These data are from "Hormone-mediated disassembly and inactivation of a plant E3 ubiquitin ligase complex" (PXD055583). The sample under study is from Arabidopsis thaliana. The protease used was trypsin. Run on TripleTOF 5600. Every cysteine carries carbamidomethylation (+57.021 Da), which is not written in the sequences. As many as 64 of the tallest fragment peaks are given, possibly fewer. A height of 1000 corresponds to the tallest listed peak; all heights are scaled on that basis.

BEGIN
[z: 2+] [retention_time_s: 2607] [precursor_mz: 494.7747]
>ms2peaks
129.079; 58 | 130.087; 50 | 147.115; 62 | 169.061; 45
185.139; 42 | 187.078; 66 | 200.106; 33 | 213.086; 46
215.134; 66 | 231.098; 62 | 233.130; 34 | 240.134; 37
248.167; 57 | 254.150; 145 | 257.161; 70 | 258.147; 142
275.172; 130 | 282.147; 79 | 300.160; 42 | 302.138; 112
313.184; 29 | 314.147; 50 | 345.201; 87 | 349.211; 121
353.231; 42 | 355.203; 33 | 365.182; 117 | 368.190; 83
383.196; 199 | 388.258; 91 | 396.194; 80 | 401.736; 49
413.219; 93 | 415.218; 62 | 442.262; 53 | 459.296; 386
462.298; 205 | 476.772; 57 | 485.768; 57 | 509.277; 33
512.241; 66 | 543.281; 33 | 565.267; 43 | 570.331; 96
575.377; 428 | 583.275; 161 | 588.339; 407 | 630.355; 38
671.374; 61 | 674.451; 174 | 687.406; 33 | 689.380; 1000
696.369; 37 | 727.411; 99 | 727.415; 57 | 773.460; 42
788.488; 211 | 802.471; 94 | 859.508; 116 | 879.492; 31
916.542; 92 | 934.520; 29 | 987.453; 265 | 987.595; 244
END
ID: EGITEALQK - 99%
Mods: none; Formula: C42H73N11O16; Calculated mass: 987.5237 Da; Error: +11.3 ppm; Intensity explained: 53%; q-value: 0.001
Matched peaks: y1 147.115 | y2 275.172 | y3 388.258 | y4 459.296 | y5 588.339 | y6 689.380 | y6 2+ 345.201 | y7 802.471 | y7 2+ 401.736 | y8 859.508 | b3 300.160 | y1-NH3 130.087 | y2-H2O 257.161 | y2-NH3 258.147 | y4-NH3 442.262 | y5-H2O 570.331 | y6-H2O 671.374 | b2-H2O 169.061 | b3-H2O 282.147 | b4-H2O 383.196 | b5-H2O 512.241 | b6-H2O 583.275 | b7-H2O 696.369 | precursor-H2O 2+ 485.768 | internal-TE-H2O 213.086 | internal-TE 231.098 | internal-TEA 302.138